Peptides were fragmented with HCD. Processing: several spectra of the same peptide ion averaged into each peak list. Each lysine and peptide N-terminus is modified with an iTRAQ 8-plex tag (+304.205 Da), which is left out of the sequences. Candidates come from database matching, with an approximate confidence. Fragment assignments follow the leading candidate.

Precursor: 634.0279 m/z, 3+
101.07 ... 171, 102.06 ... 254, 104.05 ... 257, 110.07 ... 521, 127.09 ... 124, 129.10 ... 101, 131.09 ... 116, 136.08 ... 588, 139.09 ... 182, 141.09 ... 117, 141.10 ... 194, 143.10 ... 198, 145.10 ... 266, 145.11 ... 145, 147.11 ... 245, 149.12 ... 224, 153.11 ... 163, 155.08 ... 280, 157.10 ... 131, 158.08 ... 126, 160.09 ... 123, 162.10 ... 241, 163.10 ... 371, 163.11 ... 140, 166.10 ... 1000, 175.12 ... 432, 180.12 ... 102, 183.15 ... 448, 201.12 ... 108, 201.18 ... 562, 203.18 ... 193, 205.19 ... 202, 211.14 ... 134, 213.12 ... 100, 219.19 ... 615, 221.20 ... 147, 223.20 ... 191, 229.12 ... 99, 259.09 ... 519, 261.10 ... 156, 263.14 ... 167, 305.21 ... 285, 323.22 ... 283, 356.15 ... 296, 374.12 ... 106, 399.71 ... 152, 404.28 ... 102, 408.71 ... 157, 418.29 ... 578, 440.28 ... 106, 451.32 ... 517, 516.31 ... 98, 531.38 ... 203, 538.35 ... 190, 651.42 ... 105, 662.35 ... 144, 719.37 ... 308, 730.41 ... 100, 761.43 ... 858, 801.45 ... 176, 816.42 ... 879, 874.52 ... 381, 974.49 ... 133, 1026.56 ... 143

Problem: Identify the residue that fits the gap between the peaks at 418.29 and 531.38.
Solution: That is a gap of 113.09, so it matches leucine or isoleucine (L/I) (residue mass 113.08).

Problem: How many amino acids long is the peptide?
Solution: 15 residues in total.

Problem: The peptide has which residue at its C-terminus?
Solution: Arginine, R.

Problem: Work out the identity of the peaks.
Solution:
ion	m/z
y_8	816.42
b_4	761.43
b_1	418.29
y_1	175.12
b_5	874.52
y_7	719.37
whole tag	305.21
imm(E)	102.06
b_2	531.38
y_8^2	408.71
y_8-18^2	399.71
y_6	662.35
y_10	1026.56

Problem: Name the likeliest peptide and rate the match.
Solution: LIN(deam)DIPLPGTTGVER
Posterior probability: 0.99

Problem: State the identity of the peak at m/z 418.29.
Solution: That peak, m/z 418.29, is b_1: the first residue (L), charge 1+.

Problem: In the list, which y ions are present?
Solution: y1, y6, y7, y8 and y10.

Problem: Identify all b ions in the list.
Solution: b1, b2, b4 and b5.